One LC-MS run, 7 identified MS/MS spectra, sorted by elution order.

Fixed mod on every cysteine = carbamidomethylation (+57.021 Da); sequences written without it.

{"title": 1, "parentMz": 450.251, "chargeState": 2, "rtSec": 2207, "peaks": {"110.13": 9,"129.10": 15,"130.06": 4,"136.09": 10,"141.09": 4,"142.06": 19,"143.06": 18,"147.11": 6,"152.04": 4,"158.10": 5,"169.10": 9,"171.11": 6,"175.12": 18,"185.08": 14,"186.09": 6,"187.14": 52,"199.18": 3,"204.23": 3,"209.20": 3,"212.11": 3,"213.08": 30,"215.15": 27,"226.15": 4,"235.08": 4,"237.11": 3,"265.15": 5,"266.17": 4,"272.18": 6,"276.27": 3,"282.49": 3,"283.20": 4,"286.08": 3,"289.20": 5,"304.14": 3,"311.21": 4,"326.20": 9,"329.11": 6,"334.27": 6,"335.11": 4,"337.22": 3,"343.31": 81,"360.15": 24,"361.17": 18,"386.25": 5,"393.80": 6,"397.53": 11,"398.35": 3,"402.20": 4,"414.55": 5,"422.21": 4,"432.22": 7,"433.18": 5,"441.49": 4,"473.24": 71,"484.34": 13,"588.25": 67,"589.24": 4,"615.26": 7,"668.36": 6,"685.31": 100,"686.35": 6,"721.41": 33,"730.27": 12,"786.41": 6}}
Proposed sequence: ITPDIANR
Estimated confidence: very high, 99%
Runners-up: -
Annotated peaks: 175.12 -> y1, 289.20 -> y2, 360.15 -> y3, 473.24 -> y4, 237.11 -> y4^2, 588.25 -> y5, 685.31 -> y6, 343.31 -> y6^2, 786.41 -> y7, 215.15 -> b2, 158.10 -> y1-NH3, 272.18 -> y2-NH3, 668.36 -> y6-NH3, 187.14 -> a2, 589.24 -> y5+i, 686.35 -> y6+i

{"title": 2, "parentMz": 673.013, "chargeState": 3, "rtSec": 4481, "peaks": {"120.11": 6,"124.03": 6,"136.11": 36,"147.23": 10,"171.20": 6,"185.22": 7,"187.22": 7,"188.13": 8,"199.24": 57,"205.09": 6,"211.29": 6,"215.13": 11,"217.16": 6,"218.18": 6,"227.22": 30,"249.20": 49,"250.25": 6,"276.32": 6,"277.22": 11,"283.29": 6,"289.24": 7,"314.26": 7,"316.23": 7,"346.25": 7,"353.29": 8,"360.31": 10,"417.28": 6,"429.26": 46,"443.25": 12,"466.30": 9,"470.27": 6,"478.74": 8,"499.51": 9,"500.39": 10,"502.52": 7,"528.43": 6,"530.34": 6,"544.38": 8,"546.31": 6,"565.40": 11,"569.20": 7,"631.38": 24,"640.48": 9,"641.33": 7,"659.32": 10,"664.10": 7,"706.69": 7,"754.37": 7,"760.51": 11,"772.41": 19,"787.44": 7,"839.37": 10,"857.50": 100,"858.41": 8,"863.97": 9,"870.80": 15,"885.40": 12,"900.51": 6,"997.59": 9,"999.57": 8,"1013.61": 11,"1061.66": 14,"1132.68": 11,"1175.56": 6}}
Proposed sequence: LITDEAELAGM(+15.99)PESALAAAK
Estimated confidence: very high, 99%
Runners-up: -
Annotated peaks: 147.23 -> y1, 218.18 -> y2, 289.24 -> y3, 360.31 -> y4, 544.38 -> y6, 631.38 -> y7, 316.23 -> y7^2, 760.51 -> y8, 857.50 -> y9, 429.26 -> y9^2, 1061.66 -> y11, 1132.68 -> y12, 227.22 -> b2, 443.25 -> b4, 772.41 -> b7, 885.40 -> b8, 1013.61 -> b10, 900.51 -> b18^2, 754.37 -> b7-H2O, 199.24 -> a2, 858.41 -> y9+i

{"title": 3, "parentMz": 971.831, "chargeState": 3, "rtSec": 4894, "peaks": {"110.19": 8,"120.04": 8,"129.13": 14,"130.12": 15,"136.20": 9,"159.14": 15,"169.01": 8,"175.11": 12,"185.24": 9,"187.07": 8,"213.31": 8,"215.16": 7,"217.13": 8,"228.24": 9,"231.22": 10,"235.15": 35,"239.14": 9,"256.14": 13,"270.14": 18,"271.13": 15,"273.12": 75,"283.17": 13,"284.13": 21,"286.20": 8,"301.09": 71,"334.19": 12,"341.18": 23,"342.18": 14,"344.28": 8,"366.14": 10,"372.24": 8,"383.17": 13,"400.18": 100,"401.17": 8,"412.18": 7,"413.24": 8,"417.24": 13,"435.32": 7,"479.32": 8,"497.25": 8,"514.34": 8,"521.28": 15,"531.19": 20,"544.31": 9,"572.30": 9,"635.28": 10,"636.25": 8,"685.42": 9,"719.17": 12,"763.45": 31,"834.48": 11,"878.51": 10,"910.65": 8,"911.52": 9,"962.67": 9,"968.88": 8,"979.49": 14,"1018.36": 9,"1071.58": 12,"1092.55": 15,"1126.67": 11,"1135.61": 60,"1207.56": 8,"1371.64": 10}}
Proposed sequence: NWVMIPHVTHFDKTDITDLEAFRK
Estimated confidence: very high, 99%
Runners-up: -
Annotated peaks: 521.28 -> y4, 763.45 -> y6, 878.51 -> y7, 979.49 -> y8, 1092.55 -> y9, 1207.56 -> y10, 968.88 -> y16^2, 1135.61 -> y19^2, 301.09 -> b2, 400.18 -> b3, 531.19 -> b4, 911.52 -> b15^2, 129.13 -> y1-H2O, 130.12 -> y1-NH3, 286.20 -> y2-NH3, 1126.67 -> y19-H2O^2, 283.17 -> b2-H2O, 284.13 -> b2-NH3, 383.17 -> b3-NH3, 273.12 -> a2, 372.24 -> a3, 719.17 -> y12^2 or y18-H2O^3, 1018.36 -> y17^2 or b17^2, 110.19 -> imm H, 120.04 -> imm F, 159.14 -> imm W, 401.17 -> b3+i

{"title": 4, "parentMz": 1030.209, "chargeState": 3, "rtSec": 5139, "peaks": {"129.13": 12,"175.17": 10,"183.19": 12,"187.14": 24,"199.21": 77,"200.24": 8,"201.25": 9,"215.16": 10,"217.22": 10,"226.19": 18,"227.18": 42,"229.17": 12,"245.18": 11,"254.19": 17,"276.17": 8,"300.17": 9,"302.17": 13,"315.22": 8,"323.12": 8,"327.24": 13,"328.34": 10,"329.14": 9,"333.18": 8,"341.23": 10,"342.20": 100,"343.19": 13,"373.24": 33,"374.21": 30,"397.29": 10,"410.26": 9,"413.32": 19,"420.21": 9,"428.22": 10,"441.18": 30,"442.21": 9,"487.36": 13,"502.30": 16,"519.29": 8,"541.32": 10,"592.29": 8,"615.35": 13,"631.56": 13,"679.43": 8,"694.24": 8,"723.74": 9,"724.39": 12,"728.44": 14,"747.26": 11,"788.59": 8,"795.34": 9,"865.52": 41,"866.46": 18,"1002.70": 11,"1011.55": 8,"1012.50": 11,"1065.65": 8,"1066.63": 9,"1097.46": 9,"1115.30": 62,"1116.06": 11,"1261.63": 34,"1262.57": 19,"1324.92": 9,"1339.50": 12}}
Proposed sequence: IIDVSGCDPQTTLLEGKPLADHLLEPTR
Estimated confidence: very high, 99%
Runners-up: -
Annotated peaks: 175.17 -> y1, 276.17 -> y2, 373.24 -> y3, 187.14 -> y3^2, 502.30 -> y4, 615.35 -> y5, 728.44 -> y6, 865.52 -> y7, 1261.63 -> y11, 631.56 -> y11^2, 788.59 -> y14^2, 1002.70 -> y18^2, 1066.63 -> y19^2, 1115.30 -> y20^2, 1324.92 -> y24^2, 227.18 -> b2, 342.20 -> b3, 441.18 -> b4, 199.21 -> a2, 413.32 -> a4, 442.21 -> b4+i, 866.46 -> y7+i, 1262.57 -> y11+i

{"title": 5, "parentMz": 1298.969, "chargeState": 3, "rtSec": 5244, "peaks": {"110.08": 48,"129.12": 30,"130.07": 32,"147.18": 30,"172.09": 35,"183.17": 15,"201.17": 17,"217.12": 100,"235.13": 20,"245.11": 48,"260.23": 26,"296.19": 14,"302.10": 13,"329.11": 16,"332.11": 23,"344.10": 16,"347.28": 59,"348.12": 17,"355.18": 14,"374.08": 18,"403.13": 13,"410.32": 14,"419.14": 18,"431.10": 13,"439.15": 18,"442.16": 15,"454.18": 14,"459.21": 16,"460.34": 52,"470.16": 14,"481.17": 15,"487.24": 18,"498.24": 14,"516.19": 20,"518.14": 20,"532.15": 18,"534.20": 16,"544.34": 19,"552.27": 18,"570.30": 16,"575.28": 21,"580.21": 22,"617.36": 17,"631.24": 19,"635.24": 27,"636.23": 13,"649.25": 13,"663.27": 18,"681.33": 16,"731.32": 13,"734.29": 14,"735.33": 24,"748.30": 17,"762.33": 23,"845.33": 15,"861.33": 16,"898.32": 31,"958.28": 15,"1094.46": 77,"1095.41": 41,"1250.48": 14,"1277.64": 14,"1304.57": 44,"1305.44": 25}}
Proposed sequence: MLSSDEVVNATGHPVGGVCPFGLEHPLPVYCDISLK
Estimated confidence: high, 90%
Runners-up: -
Annotated peaks: 147.18 -> y1, 260.23 -> y2, 347.28 -> y3, 460.34 -> y4, 575.28 -> y5, 735.33 -> y6, 898.32 -> y7, 1094.46 -> y9, 1304.57 -> y11, 1277.64 -> y23^2, 245.11 -> b2, 332.11 -> b3, 419.14 -> b4, 534.20 -> b5, 663.27 -> b6, 762.33 -> b7, 861.33 -> b8, 1250.48 -> b35^3, 129.12 -> y1-H2O, 329.11 -> y3-H2O, 516.19 -> b5-H2O, 217.12 -> a2, 635.24 -> a6, 734.29 -> a7, 110.08 -> imm H, 1095.41 -> y9+i, 1305.44 -> y11+i

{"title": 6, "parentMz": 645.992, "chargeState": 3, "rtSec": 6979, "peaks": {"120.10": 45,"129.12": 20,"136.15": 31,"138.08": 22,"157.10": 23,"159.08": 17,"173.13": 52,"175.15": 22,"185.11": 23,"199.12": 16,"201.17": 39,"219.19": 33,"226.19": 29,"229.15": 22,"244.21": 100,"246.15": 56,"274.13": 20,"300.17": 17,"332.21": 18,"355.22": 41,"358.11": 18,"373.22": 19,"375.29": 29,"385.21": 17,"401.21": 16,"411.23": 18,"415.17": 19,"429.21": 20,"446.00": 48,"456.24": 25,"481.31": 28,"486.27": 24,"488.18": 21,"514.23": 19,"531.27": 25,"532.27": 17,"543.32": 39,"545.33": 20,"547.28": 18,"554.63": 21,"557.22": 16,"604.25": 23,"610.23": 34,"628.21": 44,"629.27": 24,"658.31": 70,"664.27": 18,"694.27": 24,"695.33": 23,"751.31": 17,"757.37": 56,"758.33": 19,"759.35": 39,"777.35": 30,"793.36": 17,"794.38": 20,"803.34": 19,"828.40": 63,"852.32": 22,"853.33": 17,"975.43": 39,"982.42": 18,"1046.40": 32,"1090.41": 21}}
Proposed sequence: CLTAMSLLAM(+15.99)AVDGLEPK
Estimated confidence: very high, 99%
Runners-up: -
Annotated peaks: 244.21 -> y2, 373.22 -> y3, 486.27 -> y4, 543.32 -> y5, 658.31 -> y6, 757.37 -> y7, 828.40 -> y8, 975.43 -> y9, 488.18 -> y9^2, 1046.40 -> y10, 274.13 -> b2, 375.29 -> b3, 664.27 -> b6, 777.35 -> b7, 481.31 -> b9^2, 129.12 -> y1-H2O, 355.22 -> y3-H2O, 759.35 -> b7-H2O, 246.15 -> a2, 758.33 -> y7+i

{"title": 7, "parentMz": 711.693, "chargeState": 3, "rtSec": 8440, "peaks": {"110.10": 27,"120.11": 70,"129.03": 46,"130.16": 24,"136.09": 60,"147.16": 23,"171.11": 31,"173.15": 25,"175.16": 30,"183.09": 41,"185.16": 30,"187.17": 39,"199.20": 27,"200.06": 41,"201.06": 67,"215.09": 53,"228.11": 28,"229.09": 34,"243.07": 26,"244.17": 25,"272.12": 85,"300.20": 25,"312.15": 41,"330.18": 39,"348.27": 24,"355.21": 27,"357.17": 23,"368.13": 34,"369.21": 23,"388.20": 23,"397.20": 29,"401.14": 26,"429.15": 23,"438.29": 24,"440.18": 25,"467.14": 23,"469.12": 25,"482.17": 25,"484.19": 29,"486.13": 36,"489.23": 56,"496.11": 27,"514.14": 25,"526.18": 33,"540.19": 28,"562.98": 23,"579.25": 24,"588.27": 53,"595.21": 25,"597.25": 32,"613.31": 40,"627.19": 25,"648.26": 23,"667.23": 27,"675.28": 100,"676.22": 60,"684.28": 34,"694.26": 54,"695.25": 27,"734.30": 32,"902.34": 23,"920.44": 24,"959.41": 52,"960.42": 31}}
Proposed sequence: EVTLDSCAVAQGNLSVTVNR
Estimated confidence: high, 90%
Runners-up: -
Annotated peaks: 175.16 -> y1, 388.20 -> y3, 489.23 -> y4, 588.27 -> y5, 675.28 -> y6, 959.41 -> y9, 229.09 -> b2, 330.18 -> b3, 312.15 -> b3-H2O, 540.19 -> b5-H2O, 627.19 -> b6-H2O, 201.06 -> a2, 902.34 -> y17^2 or y8, 960.42 -> y9+i

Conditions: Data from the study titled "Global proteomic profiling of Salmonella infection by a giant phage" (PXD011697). Organism: Salmonella phage SPN3US. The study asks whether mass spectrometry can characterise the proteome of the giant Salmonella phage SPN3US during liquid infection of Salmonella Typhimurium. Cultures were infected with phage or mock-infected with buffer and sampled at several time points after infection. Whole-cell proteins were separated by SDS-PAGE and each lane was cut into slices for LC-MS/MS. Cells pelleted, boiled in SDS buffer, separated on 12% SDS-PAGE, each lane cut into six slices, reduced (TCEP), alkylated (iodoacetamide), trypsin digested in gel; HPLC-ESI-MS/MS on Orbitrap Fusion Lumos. Conditions of this sample: material: cells; medium: M9CA medium with glucose. The protease used was trypsin. Mass spectrometer: Orbitrap Fusion Lumos. Expect fragment mass errors of up to 0.5 m/z.